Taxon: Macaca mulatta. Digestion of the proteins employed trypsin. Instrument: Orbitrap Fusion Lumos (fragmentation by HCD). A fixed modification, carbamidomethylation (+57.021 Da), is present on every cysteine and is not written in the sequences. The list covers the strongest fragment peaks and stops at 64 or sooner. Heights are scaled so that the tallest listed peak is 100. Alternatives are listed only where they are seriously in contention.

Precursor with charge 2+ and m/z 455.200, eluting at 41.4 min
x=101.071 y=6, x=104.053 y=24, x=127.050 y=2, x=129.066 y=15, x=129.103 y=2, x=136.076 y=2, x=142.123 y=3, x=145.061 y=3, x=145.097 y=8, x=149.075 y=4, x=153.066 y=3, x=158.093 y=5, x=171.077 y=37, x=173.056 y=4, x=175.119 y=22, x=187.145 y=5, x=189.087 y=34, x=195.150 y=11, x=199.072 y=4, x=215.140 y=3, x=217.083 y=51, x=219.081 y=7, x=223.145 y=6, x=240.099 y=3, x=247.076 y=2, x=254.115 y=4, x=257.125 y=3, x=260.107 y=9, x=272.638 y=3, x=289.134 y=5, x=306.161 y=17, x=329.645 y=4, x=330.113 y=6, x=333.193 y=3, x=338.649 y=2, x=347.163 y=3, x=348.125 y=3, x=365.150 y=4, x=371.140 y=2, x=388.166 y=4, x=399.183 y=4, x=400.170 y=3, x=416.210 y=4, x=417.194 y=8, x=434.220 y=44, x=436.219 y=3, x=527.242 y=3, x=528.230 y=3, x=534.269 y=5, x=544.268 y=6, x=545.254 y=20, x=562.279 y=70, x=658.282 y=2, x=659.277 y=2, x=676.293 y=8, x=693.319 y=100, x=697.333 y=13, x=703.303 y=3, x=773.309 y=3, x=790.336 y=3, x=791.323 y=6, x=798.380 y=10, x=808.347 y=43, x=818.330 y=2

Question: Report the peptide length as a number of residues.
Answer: 7 residues.

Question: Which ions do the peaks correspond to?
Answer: 101.071 (Q immonium); 104.053 (M immonium); 158.093 (y1-NH3); 175.119 (y1); 189.087 (a2); 199.072 (b2-H2O); 217.083 (b2); 219.081 (int DM-CO); 247.076 (int DM); 257.125 (int QQ); 260.107 (int MQ); 289.134 (y2-NH3); 306.161 (y2); 330.113 (b3-H2O); 338.649 (y5-NH3^2); 347.163 (y5^2); 348.125 (b3); 388.166 (int MQQ); 416.210 (y3-H2O); 417.194 (y3-NH3); 434.220 (y3); 544.268 (y4-H2O); 545.254 (y4-NH3); 562.279 (y4); 676.293 (y5-NH3); 693.319 (y5); 790.336 (y6-H2O); 791.323 (y6-NH3); 808.347 (y6)

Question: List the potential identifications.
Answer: TDMQQMR
Reliability: confident, 99%

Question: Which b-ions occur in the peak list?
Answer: b2 and b3.